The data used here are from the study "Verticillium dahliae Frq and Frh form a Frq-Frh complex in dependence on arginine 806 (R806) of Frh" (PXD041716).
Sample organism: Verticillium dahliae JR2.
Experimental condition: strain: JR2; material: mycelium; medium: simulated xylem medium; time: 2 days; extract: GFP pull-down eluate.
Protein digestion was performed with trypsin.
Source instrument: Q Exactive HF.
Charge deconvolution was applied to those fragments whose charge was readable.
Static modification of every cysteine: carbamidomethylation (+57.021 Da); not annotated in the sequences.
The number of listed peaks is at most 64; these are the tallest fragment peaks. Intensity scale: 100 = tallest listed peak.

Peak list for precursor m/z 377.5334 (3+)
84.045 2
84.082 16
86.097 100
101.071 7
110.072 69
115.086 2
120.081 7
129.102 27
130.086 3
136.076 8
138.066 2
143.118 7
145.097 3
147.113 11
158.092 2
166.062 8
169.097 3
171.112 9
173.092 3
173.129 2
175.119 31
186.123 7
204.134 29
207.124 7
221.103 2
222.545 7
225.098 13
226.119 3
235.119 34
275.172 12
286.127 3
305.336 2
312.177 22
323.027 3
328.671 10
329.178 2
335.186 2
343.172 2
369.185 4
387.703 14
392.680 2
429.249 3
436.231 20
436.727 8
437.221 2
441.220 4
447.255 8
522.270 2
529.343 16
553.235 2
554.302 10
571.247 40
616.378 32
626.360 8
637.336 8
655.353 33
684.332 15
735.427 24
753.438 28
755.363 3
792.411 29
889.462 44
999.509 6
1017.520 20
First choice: SDRPDLATAGK (99%)
Modified residues: none | Calculated monoisotopic mass: 1129.5728 Da | Matched intensity: 33% | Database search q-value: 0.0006 | Residues the ladder does not order: S1-D5
Assignments:
84.045 2 ?
84.082 16 K-NH3 immonium
86.097 100 L/I immonium
101.071 7 ?
110.072 69 ?
115.086 2 ?
120.081 7 ?
129.102 27 y1-H2O
130.086 3 y1-NH3
136.076 8 ?
138.066 2 ?
143.118 7 ?
145.097 3 ?
147.113 11 y1
158.092 2 ?
166.062 8 ?
169.097 3 ?
171.112 9 ?
173.092 3 ?
173.129 2 ?
175.119 31 ?
186.123 7 y2-H2O
204.134 29 y2
207.124 7 ?
221.103 2 ?
222.545 7 ?
225.098 13 ?
226.119 3 ?
235.119 34 ?
275.172 12 y3
286.127 3 b5^2
305.336 2 ?
312.177 22 ?
323.027 3 ?
328.671 10 ?
329.178 2 y7-H2O^2
335.186 2 ?
343.172 2 ?
369.185 4 b7-H2O^2
387.703 14 ?
392.680 2 ?
429.249 3 y5-H2O
436.231 20 ?
436.727 8 ?
437.221 2 ?
441.220 4 ?
447.255 8 y5
522.270 2 ?
529.343 16 ?
553.235 2 b5-H2O
554.302 10 ?
571.247 40 b5
616.378 32 ?
626.360 8 ?
637.336 8 ?
655.353 33 ?
684.332 15 b6
735.427 24 ?
753.438 28 ?
755.363 3 b7
792.411 29 ?
889.462 44 ?
999.509 6 ?
1017.520 20 ?